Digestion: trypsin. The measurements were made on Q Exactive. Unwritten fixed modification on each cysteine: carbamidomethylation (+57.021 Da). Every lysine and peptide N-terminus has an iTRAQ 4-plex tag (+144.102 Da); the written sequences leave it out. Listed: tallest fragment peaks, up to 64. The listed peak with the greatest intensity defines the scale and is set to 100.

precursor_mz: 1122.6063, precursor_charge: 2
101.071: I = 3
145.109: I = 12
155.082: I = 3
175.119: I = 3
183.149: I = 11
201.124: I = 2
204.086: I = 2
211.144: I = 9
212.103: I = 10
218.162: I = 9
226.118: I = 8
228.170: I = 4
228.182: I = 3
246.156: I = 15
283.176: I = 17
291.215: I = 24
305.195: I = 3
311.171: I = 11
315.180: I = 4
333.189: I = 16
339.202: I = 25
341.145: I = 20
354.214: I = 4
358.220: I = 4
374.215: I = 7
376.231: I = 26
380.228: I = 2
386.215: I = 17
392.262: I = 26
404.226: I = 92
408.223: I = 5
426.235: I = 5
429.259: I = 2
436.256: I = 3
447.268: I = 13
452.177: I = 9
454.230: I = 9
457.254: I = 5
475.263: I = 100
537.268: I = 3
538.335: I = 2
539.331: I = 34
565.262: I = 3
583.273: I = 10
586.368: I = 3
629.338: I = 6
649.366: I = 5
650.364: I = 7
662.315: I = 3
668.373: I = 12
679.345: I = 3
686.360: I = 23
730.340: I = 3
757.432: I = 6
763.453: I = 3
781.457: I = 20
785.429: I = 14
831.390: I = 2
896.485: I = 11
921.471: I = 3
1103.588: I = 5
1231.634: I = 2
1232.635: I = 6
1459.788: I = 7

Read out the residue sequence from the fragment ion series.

Taking the precursor at m/z 1122.6063 with its charge of 2+, we get a neutral mass of 2243.198 Da.

From a start of water plus a proton (19.018), the y ions read from the C-terminal end:
y1 291.215: +272.197 = K(+144.10)
y2 392.262: +101.047 = T
y3 539.331: +147.069 = F
y4 668.373: +129.042 = E
y5 781.457: +113.084 = L/I
y6 896.485: +115.028 = D
y? 1459.788: +563.303 = residues left unassigned
Last y ion to MH+: 784.42 = residues left unassigned

b fragments, read from the N-terminus, starting with one proton (1.007):
b1 246.156: +245.149 = T with the terminal +144.10
b2 333.189: +87.033 = S
b3 404.226: +71.037 = A
b4 475.263: +71.037 = A
b6 629.338: +154.075 = maybe G + P; order not shown
b7 686.360: +57.022 = G
b8 785.429: +99.069 = V

That gives TSAA[154.075 Da]GV[563.303 Da]DLEFTK; these steps do not settle the rest. L is written for L/I.

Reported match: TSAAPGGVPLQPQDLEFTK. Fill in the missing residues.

154.075 = PG (calculated 154.074)
563.303 = PLQPQ (calculated 563.307)
The whole peptide comes to 2243.204 Da, against 2243.198 measured.

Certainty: 99%
Marked peaks: 101.07 imm. Q; 145.11 cleaved tag; 155.08 PG internal; 183.15 PL-CO internal; 211.14 PL internal; 212.10 PGG internal; 218.16 a1+; 226.12 QP internal; 246.16 b1+; 291.22 y1+; 305.20 a2+; 311.17 PGGV internal; 315.18 b2-H2O+; 333.19 b2+; 339.20 PLQ internal; 341.15 PQD internal; 376.23 a3+; 386.22 b3-H2O+; 392.26 y2+; 404.23 b3+; 408.22 PGGVP internal; 436.26 PLQP internal; 447.27 a4+; 454.23 PQDL internal; 457.25 b4-H2O+; 475.26 b4+; 539.33 y3+; 583.27 PQDLE internal; 629.34 b6+; 650.36 y4-H2O+; 668.37 y4+; 679.35 PLQPQD internal; 686.36 b7+; 730.34 PQDLEF internal; 757.43 a8+; 763.45 y5-H2O+; 781.46 y5+; 785.43 b8+; 896.49 y6+; 1103.59 y8-H2O+; 1231.63 y9-H2O+; 1232.64 y9-NH3+; 1459.79 y11+